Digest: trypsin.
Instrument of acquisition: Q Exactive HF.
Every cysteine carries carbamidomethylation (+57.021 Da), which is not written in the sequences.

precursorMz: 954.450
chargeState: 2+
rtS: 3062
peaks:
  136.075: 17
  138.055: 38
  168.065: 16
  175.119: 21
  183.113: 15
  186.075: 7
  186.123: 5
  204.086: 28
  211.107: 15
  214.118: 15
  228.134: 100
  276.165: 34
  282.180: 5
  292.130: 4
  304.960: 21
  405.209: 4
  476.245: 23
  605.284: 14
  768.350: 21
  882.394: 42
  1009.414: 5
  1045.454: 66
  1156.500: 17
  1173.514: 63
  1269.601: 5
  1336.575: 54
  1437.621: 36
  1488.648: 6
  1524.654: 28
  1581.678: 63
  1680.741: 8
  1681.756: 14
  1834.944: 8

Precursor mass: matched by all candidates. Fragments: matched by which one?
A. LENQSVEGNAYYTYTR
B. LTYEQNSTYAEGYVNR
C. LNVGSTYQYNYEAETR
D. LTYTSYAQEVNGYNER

LNVGSTYQYNYEAETR, option C. b and y ions that find a matching peak: 2 for A, 1 for B, 15 for C and 1 for D.

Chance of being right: 0.90
Interpreted peaks: b2 = 228.134, y8 = 1045.454, y13 = 1581.678, y9 = 1173.514, y10 = 1336.575, y7 = 882.394, y11 = 1437.621, y2 = 276.165, y12 = 1524.654, y4 = 476.245, y6 = 768.350, y1 = 175.119, immonium Y = 136.075, int. NV = 214.118, b2-NH3 = 211.107, y5 = 605.284, y14 iso1 = 1681.756, y14 = 1680.741, int. NV-CO = 186.123, y3 = 405.209, int. YQ = 292.130